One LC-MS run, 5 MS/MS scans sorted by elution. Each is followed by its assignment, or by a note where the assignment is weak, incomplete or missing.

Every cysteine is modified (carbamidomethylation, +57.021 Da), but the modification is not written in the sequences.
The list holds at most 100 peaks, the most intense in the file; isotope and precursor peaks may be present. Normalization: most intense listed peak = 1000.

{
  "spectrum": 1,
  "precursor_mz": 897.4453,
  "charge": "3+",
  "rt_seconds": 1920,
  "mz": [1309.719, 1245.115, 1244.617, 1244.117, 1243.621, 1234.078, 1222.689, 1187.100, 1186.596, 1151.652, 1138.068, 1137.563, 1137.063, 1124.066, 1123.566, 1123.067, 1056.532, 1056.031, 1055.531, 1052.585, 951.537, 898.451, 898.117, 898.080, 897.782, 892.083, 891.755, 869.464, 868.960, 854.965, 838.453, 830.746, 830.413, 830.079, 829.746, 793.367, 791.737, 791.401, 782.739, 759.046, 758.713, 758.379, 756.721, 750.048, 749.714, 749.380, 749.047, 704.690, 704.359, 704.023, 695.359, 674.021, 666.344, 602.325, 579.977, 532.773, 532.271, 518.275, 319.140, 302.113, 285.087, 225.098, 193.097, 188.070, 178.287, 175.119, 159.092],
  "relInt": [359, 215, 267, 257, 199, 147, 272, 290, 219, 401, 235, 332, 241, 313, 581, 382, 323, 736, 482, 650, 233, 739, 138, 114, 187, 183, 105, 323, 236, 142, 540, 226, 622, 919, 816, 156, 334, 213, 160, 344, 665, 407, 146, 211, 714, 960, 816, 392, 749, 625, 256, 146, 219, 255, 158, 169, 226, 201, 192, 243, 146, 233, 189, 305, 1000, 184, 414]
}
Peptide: none found
Measured neutral mass: 2689.314 Da

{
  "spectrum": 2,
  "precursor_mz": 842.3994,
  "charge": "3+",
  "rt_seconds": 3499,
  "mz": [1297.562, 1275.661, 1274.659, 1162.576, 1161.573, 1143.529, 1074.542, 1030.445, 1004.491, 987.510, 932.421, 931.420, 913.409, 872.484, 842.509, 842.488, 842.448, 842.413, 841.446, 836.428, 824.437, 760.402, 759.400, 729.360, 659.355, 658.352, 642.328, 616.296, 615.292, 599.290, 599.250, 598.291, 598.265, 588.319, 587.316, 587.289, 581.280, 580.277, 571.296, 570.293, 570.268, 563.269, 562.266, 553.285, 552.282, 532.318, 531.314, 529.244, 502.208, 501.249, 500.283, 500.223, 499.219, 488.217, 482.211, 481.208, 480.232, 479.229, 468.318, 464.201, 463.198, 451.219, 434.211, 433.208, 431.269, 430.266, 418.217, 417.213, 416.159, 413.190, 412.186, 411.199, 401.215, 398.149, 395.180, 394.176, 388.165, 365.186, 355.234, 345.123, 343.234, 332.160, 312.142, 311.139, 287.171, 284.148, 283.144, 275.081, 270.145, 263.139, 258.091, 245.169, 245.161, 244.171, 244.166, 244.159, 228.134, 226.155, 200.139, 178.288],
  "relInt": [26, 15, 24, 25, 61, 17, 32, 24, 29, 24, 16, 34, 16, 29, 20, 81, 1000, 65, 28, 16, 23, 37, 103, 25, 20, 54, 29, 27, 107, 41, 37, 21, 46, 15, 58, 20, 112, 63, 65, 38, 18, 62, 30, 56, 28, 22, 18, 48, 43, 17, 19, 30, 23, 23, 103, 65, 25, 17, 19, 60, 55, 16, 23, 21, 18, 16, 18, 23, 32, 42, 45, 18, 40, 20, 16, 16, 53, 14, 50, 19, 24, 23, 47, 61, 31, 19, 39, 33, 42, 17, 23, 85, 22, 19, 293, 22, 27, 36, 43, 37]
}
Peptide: unassigned
Measured neutral mass: 2524.176 Da

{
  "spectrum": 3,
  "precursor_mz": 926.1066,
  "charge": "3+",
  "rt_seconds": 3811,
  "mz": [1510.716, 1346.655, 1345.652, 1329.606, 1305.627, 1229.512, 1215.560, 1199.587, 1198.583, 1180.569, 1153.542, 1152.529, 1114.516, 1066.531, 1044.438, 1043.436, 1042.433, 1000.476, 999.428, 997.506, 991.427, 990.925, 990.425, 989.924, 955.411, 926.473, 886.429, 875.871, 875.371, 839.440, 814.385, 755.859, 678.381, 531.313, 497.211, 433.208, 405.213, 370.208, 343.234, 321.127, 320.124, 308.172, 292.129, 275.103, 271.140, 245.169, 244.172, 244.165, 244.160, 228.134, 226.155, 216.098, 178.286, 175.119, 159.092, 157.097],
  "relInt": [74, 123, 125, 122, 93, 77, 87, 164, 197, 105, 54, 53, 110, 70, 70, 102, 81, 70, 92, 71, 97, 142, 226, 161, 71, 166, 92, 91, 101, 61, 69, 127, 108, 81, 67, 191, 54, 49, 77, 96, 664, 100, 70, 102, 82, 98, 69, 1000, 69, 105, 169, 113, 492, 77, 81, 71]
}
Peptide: unassigned
Measured neutral mass: 2775.298 Da

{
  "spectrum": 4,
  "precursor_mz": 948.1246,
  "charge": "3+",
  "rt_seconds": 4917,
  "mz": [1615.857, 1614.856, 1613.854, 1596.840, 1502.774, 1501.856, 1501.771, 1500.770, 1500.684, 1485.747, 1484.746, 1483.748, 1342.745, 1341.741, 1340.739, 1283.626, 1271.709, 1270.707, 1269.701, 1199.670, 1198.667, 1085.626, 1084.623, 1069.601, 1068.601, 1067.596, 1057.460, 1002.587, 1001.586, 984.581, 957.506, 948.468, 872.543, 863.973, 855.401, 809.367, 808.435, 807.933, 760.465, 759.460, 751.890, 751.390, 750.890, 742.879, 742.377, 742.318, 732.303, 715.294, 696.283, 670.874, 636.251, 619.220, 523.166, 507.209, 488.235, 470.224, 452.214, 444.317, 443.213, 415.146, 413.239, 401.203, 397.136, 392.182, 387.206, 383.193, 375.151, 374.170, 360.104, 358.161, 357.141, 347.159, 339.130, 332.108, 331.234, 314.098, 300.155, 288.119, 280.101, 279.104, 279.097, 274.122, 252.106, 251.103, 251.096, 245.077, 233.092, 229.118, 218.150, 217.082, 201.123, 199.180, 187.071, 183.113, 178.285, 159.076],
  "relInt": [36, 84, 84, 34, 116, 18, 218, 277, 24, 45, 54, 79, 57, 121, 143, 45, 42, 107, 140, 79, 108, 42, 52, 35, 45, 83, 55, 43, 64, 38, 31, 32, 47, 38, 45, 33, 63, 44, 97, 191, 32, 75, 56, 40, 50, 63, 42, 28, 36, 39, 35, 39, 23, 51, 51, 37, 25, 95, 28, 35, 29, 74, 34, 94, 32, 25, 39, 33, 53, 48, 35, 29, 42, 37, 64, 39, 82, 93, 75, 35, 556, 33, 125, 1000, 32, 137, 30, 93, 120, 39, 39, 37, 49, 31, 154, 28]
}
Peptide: unknown
Measured neutral mass: 2841.352 Da

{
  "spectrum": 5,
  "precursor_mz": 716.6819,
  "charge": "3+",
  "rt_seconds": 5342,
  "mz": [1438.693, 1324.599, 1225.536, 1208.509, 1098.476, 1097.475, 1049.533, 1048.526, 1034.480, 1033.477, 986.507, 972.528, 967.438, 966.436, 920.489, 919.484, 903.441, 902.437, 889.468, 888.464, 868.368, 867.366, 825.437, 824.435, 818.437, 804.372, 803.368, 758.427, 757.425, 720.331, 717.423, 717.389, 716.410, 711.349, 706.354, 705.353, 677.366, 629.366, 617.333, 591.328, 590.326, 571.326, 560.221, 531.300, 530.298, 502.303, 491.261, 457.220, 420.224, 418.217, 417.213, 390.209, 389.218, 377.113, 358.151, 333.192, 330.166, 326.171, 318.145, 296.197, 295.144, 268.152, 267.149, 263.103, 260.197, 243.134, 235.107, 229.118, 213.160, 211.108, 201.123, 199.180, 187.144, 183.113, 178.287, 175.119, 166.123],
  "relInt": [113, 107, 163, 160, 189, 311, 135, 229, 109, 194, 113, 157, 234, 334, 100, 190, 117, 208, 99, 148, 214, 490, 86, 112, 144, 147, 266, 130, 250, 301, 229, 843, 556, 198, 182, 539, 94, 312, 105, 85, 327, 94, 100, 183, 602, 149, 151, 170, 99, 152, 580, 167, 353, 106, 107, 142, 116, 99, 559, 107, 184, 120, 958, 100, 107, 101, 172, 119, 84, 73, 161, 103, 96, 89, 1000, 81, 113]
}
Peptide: unknown
Measured neutral mass: 2147.024 Da

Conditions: The sample was sourced from Escherichia coli. Anti-FLAG pulldown with TEV elution; sulfo-SDA crosslinking (50-1000 µM) with UV stimulation at 365 nm; LysC/trypsin digestion; Superdex peptide SEC fractionation; nanoLC on 50 cm EASY-Spray C18; Orbitrap Fusion Lumos DDA with HCD; xiSEARCH. Experimental condition: run type: fraction series; strain: K12; material: affinity pull-down eluate from cell lysate; genotype: SPA-tagged yacL; treatment: anti-FLAG pull-down, bait YacL; extract: sulfo-SDA crosslinked tryptic peptides, peptide size exclusion fraction; fraction: SEC fraction 08. Enzyme: trypsin. MS instrument: Orbitrap Fusion Lumos.